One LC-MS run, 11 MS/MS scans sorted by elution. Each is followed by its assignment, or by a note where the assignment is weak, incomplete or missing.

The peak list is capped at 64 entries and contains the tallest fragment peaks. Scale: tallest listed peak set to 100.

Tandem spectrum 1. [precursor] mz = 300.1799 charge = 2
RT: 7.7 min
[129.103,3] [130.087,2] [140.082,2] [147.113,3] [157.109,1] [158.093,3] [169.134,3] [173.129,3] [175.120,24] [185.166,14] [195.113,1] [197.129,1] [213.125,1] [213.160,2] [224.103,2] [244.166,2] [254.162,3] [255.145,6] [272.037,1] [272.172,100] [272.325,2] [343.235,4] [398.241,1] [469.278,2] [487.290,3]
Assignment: no peptide assigned

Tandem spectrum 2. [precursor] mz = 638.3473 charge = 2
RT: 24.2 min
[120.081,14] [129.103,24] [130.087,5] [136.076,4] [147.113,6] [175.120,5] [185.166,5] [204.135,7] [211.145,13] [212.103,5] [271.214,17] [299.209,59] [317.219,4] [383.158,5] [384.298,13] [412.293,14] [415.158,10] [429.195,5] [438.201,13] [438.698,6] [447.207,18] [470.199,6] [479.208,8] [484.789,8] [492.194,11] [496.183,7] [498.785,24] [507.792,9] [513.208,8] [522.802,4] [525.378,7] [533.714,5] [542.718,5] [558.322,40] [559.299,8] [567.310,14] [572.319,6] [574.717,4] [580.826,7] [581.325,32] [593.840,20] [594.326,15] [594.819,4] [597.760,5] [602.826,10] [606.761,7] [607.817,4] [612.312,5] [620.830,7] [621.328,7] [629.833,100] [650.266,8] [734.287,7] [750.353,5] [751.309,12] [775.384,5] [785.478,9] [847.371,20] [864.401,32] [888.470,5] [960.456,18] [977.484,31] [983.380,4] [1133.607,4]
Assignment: unidentified

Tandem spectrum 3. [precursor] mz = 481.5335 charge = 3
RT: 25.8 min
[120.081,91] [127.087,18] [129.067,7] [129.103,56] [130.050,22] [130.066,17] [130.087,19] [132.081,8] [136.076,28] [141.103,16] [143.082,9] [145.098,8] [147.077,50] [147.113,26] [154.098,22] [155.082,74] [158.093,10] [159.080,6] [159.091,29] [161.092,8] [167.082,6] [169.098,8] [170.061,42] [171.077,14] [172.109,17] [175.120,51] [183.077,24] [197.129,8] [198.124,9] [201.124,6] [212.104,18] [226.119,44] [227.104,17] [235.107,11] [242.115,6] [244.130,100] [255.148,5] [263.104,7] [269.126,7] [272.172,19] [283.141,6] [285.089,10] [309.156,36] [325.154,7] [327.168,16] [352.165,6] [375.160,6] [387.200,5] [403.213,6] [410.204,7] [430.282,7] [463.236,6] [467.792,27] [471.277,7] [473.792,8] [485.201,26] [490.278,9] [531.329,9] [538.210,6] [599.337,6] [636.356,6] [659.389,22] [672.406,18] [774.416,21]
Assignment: not identified

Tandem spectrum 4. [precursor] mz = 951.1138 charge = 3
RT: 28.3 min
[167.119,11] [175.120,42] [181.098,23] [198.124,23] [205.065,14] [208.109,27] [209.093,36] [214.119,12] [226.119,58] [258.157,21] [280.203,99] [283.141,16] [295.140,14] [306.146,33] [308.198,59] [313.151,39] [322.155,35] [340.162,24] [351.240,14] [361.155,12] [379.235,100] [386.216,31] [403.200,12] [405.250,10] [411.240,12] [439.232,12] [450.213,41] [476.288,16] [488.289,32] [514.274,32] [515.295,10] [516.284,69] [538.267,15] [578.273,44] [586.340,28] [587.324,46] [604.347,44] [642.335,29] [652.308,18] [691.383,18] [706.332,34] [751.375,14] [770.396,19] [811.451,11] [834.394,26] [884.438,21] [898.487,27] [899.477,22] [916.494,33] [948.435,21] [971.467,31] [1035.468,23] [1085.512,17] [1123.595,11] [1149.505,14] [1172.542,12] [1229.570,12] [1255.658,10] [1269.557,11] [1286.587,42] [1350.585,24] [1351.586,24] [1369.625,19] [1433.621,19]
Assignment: QPPPLAPQSPQGGVM[Oxidation]GGSNSNQQQQM[Oxidation]R
Confidence: near certain
Mods: oxidation on M15 and oxidation on M26; Chemical formula: C115H187N39O42S2; Monoisotopic mass: 2850.3137 Da; Matched intensity: 83%; Bond coverage: 14 of 26; Protein's organism: Homo sapiens
Peak labels: {"175.120": "y1", "322.155": "y2", "450.213": "y3", "578.273": "y4", "706.332": "y5", "834.394": "y6", "948.435": "y7", "1035.468": "y8", "1149.505": "y9", "1350.585": "y12", "226.119": "b2", "604.347": "b6", "916.494": "b9", "1255.658": "b13", "258.157": "y2-CH4SO", "386.216": "y3-CH4SO", "514.274": "y4-CH4SO", "642.335": "y5-CH4SO", "770.396": "y6-CH4SO", "884.438": "y7-CH4SO", "971.467": "y8-CH4SO", "1085.512": "y9-CH4SO", "1172.542": "y10-CH4SO", "1229.570": "y11-CH4SO", "1286.587": "y12-CH4SO", "1433.621": "y13-CH4SO", "208.109": "b2-H2O", "209.093": "b2-NH3", "306.146": "b3-NH3", "403.200": "b4-NH3", "515.295": "b5-H2O", "516.284": "b5-NH3", "586.340": "b6-H2O", "587.324": "b6-NH3", "811.451": "b8-H2O", "898.487": "b9-H2O", "1123.595": "b11-H2O", "198.124": "a2", "205.065": "internal M[Oxidation]G", "214.119": "internal GGV", "283.141": "internal PQG", "295.140": "internal PQS-H2O", "308.198": "internal PPL", "313.151": "internal PQS", "340.162": "internal PQGG", "361.155": "internal GGVM[Oxidation]", "379.235": "internal PPLA", "405.250": "internal PPPL", "439.232": "internal PQGGV", "476.288": "internal PPPLA", "538.267": "internal PQSPQ", "1351.586": "y12 isotope"}

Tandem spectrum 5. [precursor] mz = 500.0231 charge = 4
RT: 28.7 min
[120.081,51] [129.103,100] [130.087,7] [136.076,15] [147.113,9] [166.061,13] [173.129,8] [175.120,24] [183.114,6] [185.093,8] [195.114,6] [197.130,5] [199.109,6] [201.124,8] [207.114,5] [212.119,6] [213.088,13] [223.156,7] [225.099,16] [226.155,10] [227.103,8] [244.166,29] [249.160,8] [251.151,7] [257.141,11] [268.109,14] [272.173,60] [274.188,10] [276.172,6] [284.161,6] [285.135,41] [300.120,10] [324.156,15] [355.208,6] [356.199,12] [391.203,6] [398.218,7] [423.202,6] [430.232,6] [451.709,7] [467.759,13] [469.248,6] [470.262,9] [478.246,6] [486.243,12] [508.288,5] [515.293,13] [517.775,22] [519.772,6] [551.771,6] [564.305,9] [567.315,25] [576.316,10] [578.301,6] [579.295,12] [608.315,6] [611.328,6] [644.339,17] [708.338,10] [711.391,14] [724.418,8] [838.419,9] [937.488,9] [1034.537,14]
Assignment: KLPDSFFKPPEPKSHSR
Confidence: very likely
Mods: none; Chemical formula: C92H141N25O25; Monoisotopic mass: 1996.0530 Da; Matched intensity: 22%; Bond coverage: 5 of 16; Protein's organism: Homo sapiens
Peak labels: {"175.120": "y1", "486.243": "y4", "711.391": "y6", "356.199": "y6++", "937.488": "y8", "469.248": "y8++", "1034.537": "y9", "517.775": "y9++", "300.120": "internal PDS", "324.156": "internal PPE", "120.081": "F immonium"}

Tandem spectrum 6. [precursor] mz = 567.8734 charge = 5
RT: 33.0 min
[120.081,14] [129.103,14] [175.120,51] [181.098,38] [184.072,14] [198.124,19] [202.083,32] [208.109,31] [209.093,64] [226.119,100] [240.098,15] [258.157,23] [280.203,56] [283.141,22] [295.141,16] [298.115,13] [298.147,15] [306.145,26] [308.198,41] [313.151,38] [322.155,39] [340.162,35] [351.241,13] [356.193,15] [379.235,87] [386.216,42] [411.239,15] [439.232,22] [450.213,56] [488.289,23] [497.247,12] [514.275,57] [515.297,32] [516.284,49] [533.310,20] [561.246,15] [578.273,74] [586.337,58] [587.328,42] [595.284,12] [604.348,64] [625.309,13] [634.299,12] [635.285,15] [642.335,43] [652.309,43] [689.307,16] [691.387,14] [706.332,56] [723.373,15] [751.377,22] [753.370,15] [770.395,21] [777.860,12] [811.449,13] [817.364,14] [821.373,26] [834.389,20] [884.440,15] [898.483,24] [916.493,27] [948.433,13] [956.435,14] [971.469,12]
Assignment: QPPPLAPQSPQGGVMGGSNSNQQQQM[Oxidation]R
Confidence: very likely
Mods: oxidation on M26; Chemical formula: C115H187N39O41S2; Monoisotopic mass: 2834.3188 Da; Matched intensity: 74%; Bond coverage: 11 of 26; Protein's organism: Homo sapiens
Peak labels: {"175.120": "y1", "322.155": "y2", "450.213": "y3", "578.273": "y4", "706.332": "y5", "834.389": "y6", "948.433": "y7", "226.119": "b2", "533.310": "b5", "604.348": "b6", "916.493": "b9", "258.157": "y2-CH4SO", "386.216": "y3-CH4SO", "514.275": "y4-CH4SO", "561.246": "y4-NH3", "642.335": "y5-CH4SO", "689.307": "y5-NH3", "770.395": "y6-CH4SO", "817.364": "y6-NH3", "884.440": "y7-CH4SO", "971.469": "y8-CH4SO", "208.109": "b2-H2O", "209.093": "b2-NH3", "306.145": "b3-NH3", "515.297": "b5-H2O", "516.284": "b5-NH3", "586.337": "b6-H2O", "811.449": "b8-H2O", "898.483": "b9-H2O", "198.124": "a2", "184.072": "internal SN-H2O", "202.083": "internal SN", "283.141": "internal PQG", "295.141": "internal PQS-H2O", "308.198": "internal PPL", "313.151": "internal PQS", "340.162": "internal PQGG", "379.235": "internal PPLA", "439.232": "internal PQGGV", "595.284": "internal PQSPQG"}

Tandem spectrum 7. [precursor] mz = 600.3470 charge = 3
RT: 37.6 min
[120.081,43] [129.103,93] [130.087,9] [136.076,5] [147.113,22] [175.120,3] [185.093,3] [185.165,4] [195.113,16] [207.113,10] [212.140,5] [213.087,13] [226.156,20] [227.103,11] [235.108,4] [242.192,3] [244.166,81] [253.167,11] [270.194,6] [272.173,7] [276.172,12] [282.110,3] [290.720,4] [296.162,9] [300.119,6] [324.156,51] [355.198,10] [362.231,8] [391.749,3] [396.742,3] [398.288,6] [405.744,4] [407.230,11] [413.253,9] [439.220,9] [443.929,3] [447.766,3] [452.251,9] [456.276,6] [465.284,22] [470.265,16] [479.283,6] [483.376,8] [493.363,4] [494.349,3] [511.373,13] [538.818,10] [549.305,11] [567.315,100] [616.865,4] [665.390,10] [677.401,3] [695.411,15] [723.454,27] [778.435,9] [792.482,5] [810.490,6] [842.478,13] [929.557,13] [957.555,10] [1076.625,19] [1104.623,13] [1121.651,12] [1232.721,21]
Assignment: LRKLPDSFFKPPEPK
Confidence: near certain
Mods: none; Chemical formula: C86H135N21O21; Monoisotopic mass: 1798.0141 Da; Matched intensity: 86%; Bond coverage: 11 of 14; Protein's organism: Homo sapiens
Peak labels: {"147.113": "y1", "244.166": "y2", "470.265": "y4", "567.315": "y5", "695.411": "y6", "842.478": "y7", "270.194": "b2", "398.288": "b3", "511.373": "b4", "723.454": "b6", "362.231": "b6++", "810.490": "b7", "405.744": "b7++", "957.555": "b8", "479.283": "b8++", "1104.623": "b9", "1232.721": "b10", "616.865": "b10++", "665.390": "b11++", "778.435": "b13++", "129.103": "y1-H2O", "130.087": "y1-NH3", "226.156": "y2-H2O", "355.198": "y3-H2O", "452.251": "y4-H2O", "549.305": "y5-H2O", "677.401": "y6-H2O", "253.167": "b2-NH3", "493.363": "b4-H2O", "494.349": "b4-NH3", "792.482": "b7-H2O", "396.742": "b7-H2O++", "483.376": "a4", "929.557": "a8", "1076.625": "a9", "185.093": "internal PD-CO", "195.113": "internal PP", "207.113": "internal SF-CO", "213.087": "internal PD", "227.103": "internal PE", "235.108": "internal SF", "276.172": "internal FK", "282.110": "internal PDS-H2O", "300.119": "internal PDS", "324.156": "internal PPE", "120.081": "F immonium"}

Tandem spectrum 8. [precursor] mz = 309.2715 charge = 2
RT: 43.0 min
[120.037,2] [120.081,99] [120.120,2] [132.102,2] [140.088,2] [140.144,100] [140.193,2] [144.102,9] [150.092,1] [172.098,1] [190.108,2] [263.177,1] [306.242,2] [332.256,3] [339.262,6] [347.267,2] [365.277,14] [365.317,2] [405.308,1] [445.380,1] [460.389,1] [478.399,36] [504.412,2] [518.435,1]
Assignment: unidentified

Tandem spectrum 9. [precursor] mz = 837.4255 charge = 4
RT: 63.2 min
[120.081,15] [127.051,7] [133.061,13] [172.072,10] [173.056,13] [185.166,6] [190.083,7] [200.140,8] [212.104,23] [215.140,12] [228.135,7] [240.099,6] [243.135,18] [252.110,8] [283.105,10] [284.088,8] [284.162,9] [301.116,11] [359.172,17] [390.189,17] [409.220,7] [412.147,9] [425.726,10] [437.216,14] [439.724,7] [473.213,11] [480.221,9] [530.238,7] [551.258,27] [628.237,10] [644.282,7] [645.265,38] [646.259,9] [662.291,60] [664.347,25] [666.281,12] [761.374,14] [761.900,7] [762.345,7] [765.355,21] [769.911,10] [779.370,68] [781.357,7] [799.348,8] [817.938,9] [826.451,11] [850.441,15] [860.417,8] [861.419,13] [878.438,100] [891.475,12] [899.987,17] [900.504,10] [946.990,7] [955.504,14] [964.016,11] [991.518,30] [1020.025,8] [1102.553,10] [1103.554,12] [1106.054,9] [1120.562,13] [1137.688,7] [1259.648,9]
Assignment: not identified

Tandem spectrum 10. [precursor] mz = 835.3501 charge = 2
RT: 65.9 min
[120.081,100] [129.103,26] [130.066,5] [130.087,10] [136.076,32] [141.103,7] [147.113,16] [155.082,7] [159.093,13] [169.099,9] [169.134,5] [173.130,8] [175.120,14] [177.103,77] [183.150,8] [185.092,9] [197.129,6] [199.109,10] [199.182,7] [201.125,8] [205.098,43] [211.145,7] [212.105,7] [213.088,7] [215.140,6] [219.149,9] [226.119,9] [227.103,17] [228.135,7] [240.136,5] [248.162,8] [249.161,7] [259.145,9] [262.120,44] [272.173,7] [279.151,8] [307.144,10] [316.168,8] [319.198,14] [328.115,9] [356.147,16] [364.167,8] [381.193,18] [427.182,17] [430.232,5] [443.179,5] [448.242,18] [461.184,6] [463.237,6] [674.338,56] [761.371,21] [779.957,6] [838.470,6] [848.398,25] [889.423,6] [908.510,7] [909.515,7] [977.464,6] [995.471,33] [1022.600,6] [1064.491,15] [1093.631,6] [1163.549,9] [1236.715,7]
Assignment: no peptide assigned

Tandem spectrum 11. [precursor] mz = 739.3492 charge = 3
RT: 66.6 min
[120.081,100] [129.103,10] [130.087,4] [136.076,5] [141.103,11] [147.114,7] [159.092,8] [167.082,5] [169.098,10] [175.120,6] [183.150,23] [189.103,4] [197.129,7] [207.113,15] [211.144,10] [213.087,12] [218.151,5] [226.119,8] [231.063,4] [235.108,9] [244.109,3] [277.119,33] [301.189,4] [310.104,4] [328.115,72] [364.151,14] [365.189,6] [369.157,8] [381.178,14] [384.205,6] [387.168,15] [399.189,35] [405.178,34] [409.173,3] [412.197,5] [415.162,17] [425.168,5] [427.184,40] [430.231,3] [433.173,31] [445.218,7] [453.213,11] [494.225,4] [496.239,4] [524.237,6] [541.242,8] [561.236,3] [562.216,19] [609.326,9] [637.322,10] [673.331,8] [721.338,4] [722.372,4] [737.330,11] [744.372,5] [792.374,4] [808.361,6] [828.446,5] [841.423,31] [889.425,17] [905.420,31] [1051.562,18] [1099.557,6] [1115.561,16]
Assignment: [Gln->pyro-Glu]-QSSFEIPDDVPLPAGWEM[Oxidation]AK
Confidence: near certain
Mods: cyclisation to pyroglutamate on the N-terminus and oxidation on M18; Chemical formula: C100H146N22O33S; Monoisotopic mass: 2215.0143 Da; Matched intensity: 64%; Bond coverage: 10 of 19; Protein's organism: Homo sapiens
Peak labels: {"147.114": "y1", "218.151": "y2", "365.189": "y3", "494.225": "y4", "737.330": "y6", "808.361": "y7", "905.420": "y8", "453.213": "y8++", "1115.561": "y10", "433.173": "b4", "562.216": "b5", "129.103": "y1-H2O", "130.087": "y1-NH3", "301.189": "y3-CH4SO", "430.231": "y4-CH4SO", "673.331": "y6-CH4SO", "744.372": "y7-CH4SO", "841.423": "y8-CH4SO", "1051.562": "y10-CH4SO", "415.162": "b4-H2O", "405.178": "a4", "226.119": "internal PAG", "328.115": "internal PDD", "364.151": "internal SFE", "412.197": "internal PAGW", "427.184": "internal PDDV", "524.237": "internal PDDVP", "541.242": "internal PAGWE", "637.322": "internal PDDVPL", "120.081": "F immonium", "159.092": "W immonium"}

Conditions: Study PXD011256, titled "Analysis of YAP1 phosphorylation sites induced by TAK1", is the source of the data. Origin (species): Homo sapiens. The study maps YAP residues phosphorylated by the kinase TAK1. Flag-tagged YAP was immunoprecipitated from HEK293T cells co-transfected with HA-tagged wild-type TAK1 or a kinase-dead TAK1 mutant, and its phosphorylation sites were compared by LC-MS/MS. Sample conditions: strain: HEK293T; material: cells; genotype: Flag-YAP with HA-TAK1 kinase-dead overexpression; extract: anti-Flag immunoprecipitate (YAP). The sample was digested using trypsin. Recorded with HCD fragmentation (instrument: LTQ Orbitrap Elite).